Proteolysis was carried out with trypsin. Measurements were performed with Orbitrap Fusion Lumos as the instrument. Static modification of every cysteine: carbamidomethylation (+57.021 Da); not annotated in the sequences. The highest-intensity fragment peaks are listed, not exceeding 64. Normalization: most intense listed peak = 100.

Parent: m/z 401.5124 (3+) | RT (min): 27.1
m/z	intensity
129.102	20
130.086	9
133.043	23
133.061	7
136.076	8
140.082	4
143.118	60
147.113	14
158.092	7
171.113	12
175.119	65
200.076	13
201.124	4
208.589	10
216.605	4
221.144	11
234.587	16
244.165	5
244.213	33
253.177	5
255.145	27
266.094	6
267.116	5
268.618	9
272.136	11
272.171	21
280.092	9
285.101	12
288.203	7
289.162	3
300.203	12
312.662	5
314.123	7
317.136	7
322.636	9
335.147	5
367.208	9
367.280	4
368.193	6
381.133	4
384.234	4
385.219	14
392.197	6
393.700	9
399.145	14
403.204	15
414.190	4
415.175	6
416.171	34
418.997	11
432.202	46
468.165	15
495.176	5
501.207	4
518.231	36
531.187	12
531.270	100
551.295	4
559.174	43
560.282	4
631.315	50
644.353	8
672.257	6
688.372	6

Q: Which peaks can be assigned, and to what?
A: 531.270 y4, 175.119 y1, 432.202 y3, 559.174 b4, 255.145 y2-NH3, 133.043 C(cam) immonium, 272.171 y2, 399.145 b3, 200.076 b3²⁺, 285.101 b2, 280.092 b4²⁺, 644.353 y5, 158.092 y1-NH3, 672.257 b5, 415.175 y3-NH3, 495.176 b4-CH4SO, 335.147 b3-CH4SO, 381.133 b3-H2O, 216.605 y3²⁺, 414.190 y3-H2O

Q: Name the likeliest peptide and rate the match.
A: HM(ox)NCIVCPR
Match confidence: very strong, 99%
Runners-up: none in contention